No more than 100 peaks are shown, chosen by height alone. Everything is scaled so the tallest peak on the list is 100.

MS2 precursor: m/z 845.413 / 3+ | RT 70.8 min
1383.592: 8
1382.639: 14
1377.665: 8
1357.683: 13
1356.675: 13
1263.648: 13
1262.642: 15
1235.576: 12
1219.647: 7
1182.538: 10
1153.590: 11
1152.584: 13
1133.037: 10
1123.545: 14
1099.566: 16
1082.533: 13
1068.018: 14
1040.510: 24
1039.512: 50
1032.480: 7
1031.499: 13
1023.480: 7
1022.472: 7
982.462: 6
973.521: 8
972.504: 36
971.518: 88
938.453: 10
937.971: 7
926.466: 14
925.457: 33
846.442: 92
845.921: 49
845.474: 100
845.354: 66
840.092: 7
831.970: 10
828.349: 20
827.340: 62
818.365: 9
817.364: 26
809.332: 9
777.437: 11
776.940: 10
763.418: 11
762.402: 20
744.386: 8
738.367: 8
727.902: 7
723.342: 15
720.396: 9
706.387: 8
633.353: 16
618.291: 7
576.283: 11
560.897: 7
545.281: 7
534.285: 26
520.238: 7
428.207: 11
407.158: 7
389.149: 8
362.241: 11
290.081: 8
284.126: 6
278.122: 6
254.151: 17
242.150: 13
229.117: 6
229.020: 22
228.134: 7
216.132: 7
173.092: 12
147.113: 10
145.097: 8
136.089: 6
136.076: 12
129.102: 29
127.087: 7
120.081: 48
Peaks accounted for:
147.113: y1
362.241: y3
534.285: y5
633.353: y6
762.402: y7
925.457: y8
1039.512: y9
1152.584: y10
1356.675: y12
937.971: y16^2+
173.092: b2
1031.499: b9
1235.576: b11
618.291: b11^2+
1382.639: b12
129.102: y1-18
744.386: y7-18
1022.472: y9-17
1123.545: y19-17^2+
254.151: b3-18
145.097: a2
389.149: internal VEC(cam)
407.158: internal NYE
520.238: internal INYE
120.081: F immonium
136.076: Y immonium
926.466: y8 isotope
1023.480: y9-17 isotope
1040.510: y9 isotope
1153.590: y10 isotope
1357.683: y12 isotope
Ranked matches:
  ATVEC(cam)VKDQFGFINYEVGDSKK (99%)
Modified residues: carbamidomethylation on C5 | Chemical formula: C112H172N28O37S | Calculated monoisotopic mass: 2533.2159 Da | Explained intensity: 35% | Measured neutral mass: 2533.217 Da | Order taken from the database: A1-T2, V3-V6, K7-Q9, G18-D19, S20-K21
Looks chimeric with: IGAADYQPTEQDILR/2 at m/z 845.42, with b3 242.150, y8 971.518, y9 1099.566, y10 1262.642, y11 1377.665

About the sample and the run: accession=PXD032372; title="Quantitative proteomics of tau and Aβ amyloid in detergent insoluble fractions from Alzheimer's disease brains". Sample organism: Homo sapiens. The sample: material: frontal cortex; clinical group: Alzheimer's disease. Cleaved with trypsin. Measured on Orbitrap Eclipse (HCD).